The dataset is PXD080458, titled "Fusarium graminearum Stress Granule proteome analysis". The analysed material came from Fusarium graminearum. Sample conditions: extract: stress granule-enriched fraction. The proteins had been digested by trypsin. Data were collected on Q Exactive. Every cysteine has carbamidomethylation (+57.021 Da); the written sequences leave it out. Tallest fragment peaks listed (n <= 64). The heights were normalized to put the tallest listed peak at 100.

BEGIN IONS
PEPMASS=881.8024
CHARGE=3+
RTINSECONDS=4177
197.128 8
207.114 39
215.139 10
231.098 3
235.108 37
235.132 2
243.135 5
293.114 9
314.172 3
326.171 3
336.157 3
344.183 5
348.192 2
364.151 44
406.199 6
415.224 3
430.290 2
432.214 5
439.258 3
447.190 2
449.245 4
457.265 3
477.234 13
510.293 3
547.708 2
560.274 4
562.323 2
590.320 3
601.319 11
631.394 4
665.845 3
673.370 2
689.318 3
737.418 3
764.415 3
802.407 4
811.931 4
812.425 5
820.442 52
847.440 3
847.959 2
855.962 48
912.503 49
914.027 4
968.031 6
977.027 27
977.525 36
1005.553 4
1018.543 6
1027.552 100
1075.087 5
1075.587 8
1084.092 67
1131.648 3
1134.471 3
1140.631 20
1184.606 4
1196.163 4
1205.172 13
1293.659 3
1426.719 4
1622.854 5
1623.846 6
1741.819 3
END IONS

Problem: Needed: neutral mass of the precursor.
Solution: Taking the proton mass 1.00728 off the m/z and then multiplying by 3 gives 2642.385 Da.

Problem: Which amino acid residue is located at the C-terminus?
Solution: Arginine, R.

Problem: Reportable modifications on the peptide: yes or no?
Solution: Negative.

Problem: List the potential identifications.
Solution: {"AYEILTELAPVIEGLQSEQEVRR": 0.99}

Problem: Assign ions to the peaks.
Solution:
y18++ 1027.552
y19++ 1084.092
y14++ 820.442
y16++ 912.503
y15++ 855.962
b3 364.151
a2 207.114
b2 235.108
y17++ isotope 977.525
y17++ 977.027
y20++ 1140.631
b4 477.234
y10++ 601.319
int LT 215.139
int YE 293.114
y19-NH3++ 1075.587
int PV 197.128
int YEI 406.199
y18-H2O++ 1018.543
y14-NH3 isotope 1623.846
int EI 243.135
y19-H2O++ 1075.087
y14-NH3++ isotope 812.425
int LTE 344.183
y14-NH3 1622.854
y14-NH3++ 811.931
y10-NH3 1184.606
b7-H2O 802.407
int PVIE 439.258
b5 590.320
a3 336.157
int LTE-H2O 326.171
int TE 231.098
int EILT 457.265
y11++ 665.845
int ELA 314.172
y3 430.290
a5 562.323

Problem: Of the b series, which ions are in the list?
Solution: b2, b3, b4 and b5.

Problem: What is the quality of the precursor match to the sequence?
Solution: Error -2.3 ppm vs. calculated m/z 881.8045.

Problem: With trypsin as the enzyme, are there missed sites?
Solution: The enzyme failed to cut after R22, giving a count of 1.

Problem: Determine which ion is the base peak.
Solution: Identity of m/z 1027.552: y18++ - the last 18 residues (TELAPVIEGLQSEQEVRR), charge 2+.